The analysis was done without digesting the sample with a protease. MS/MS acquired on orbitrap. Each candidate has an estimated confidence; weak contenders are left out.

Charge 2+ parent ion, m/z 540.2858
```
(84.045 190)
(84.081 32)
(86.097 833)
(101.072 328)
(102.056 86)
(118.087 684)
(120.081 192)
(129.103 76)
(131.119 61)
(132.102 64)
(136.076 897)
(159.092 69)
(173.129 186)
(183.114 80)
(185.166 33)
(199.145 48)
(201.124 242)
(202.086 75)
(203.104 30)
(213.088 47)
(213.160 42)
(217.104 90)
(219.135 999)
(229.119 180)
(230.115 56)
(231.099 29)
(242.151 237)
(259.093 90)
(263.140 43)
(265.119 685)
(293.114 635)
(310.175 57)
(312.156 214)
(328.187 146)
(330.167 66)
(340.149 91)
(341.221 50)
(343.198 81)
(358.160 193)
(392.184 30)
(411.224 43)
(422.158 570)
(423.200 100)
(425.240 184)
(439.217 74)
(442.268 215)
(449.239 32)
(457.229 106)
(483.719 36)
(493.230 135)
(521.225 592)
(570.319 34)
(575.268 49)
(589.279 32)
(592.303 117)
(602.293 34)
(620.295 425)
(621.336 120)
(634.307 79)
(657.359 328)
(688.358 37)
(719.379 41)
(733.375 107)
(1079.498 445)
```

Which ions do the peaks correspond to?
118.087 y(1) +V, 219.135 y(2) +T, 293.114 b(2) +YE, 422.158 b(3) +E, 521.225 b(4) +V, 620.295 b(5) +V, 733.375 b(6) +L, 201.124 y(2)-H2O, 330.167 y(3)-NH3, 442.268 y(4)-H2O, 265.119 a(2), 493.230 a(4), 592.303 a(5), 185.166 int(VL-CO), 199.145 int(VV), 213.160 int(VL), 229.119 int(EV), 230.115 int(QT), 231.099 int(EE-CO), 242.151 int(LQ), 259.093 int(EE), 310.175 int(EVV-H2O), 328.187 int(EVV), 340.149 int(EEV-H2O), 341.221 int(VLQ), 343.198 int(LQT), 358.160 int(EEV), 457.229 int(EEVV), 84.045 Imm-E-H2O, 86.097 Imm-L/I, 101.072 Imm-Q, 102.056 Imm-E, 136.076 Imm-Y

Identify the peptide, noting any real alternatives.
YEEVVLQTV (prob. 0.99)